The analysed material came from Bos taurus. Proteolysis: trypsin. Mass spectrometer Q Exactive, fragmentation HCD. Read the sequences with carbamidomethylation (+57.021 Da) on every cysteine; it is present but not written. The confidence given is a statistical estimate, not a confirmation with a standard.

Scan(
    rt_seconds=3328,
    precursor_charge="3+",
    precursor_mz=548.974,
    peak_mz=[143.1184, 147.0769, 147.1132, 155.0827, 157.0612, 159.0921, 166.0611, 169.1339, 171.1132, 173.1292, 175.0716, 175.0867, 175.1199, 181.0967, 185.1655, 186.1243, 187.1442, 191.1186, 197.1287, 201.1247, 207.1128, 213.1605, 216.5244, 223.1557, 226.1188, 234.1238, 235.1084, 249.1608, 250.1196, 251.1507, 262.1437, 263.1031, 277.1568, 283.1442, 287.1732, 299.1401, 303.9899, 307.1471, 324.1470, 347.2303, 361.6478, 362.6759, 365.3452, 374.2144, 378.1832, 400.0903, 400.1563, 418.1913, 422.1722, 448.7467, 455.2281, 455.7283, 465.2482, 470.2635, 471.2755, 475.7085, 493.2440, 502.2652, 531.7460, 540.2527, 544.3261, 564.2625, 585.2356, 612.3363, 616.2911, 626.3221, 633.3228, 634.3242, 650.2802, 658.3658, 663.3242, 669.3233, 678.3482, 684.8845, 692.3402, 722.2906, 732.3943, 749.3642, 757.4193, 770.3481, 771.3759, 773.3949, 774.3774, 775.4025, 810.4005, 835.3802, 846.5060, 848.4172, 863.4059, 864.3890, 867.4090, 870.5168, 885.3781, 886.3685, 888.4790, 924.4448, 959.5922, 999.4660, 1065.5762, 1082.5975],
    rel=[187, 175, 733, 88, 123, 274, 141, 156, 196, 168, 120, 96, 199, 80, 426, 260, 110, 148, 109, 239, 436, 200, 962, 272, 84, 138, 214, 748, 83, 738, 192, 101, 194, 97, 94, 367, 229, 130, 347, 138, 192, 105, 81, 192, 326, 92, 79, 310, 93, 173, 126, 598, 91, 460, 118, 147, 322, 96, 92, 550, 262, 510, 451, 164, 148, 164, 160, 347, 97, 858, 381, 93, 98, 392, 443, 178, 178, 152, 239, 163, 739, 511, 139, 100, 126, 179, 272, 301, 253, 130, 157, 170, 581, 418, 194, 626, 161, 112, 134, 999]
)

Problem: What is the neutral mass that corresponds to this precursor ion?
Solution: M = (m/z − 1.00728) × 3 = 1643.900 Da.

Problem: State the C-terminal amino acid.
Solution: R, arginine.

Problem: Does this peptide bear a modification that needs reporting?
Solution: None.

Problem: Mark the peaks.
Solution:
y10	1082.5975
y6	658.3658
a2	249.1608
y4-NH3	470.2635
y13++	684.8845
y5	544.3261
y7	757.4193
y1	175.1199
b2	277.1568
b8	888.4790
y3	374.2144
y8	870.5168
y10-NH3	1065.5762
b7	775.4025

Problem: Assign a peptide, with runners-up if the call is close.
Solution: LYTGKPDLVNGLQAR
How sure: confident

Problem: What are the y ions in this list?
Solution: y1, y3, y5, y6, y7, y8, y10 and y13.